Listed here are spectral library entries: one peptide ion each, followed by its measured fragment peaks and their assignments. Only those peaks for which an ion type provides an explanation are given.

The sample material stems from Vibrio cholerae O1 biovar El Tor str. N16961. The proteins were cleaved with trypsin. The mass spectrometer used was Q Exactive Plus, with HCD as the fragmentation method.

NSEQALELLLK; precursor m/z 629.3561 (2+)
101.0704	15	imm Q
102.0546	41	imm E
129.1012	100	y1-H2O
147.1114	25	y1
202.0808	50	b2
260.1946	17	y2
313.1118	13	b3-H2O
331.1209	14	b3
486.3569	13	y4
615.4037	17	y5
728.4883	39	y6
799.5202	56	y7
927.5746	16	y8
1056.6167	22	y9
Est. probability: 0.99

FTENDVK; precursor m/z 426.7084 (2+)
102.0547	5	imm E
120.0804	100	imm F
129.1018	29	y1-H2O
130.0859	6	y1-NH3
147.1122	13	y1
221.1274	18	a2
231.0964	3	int. TE
246.1800	20	y2
249.1222	4	b2
341.1075	6	int. END-H2O
359.1180	8	int. END
361.2061	3	y3
460.1652	7	int. TEND
475.2499	9	y4
586.2784	6	y5-H2O
604.2908	23	y5
687.3252	2	y6-H2O
705.3380	36	y6
Est. probability: 0.99

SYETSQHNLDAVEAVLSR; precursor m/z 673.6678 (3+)
101.0710	10	imm Q
110.0710	17	imm H
136.0752	30	imm Y
143.1176	15	int. AV-CO
171.1120	10	int. AV
175.1185	26	y1
201.1226	14	int. LS
223.1069	100	a2
251.0987	22	b2
262.1504	10	y2
375.2345	20	y3
474.3052	18	y4
545.3394	46	y5
773.4516	21	y7
820.4200	11	y15++
844.4858	20	y8
876.4346	14	y16-NH3++
884.9448	14	y16++
959.5134	24	y9
1175.4988	9	b10
1186.6422	13	y11
1246.5271	18	b11
Est. probability: 0.99

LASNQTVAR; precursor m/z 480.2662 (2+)
101.0706	2	imm Q
157.1328	47	a2
159.0757	2	int. AS
175.1180	14	y1
185.1275	35	b2
202.0817	9	int. SN
243.1060	1	int. NQ
246.1543	13	y2
272.1591	2	b3
345.2220	11	y3
386.1995	1	b4
414.7166	3	y8-H2O++
446.2692	28	y4
471.2570	2	parent-H2O++
557.3005	6	y5-NH3
574.3286	23	y5
671.3434	2	y6-NH3
688.3705	19	y6
757.3934	7	y7-H2O
758.3704	10	y7-NH3
775.4013	100	y7
828.4199	4	y8-H2O
829.4072	6	y8-NH3
846.4393	36	y8
Est. probability: 0.99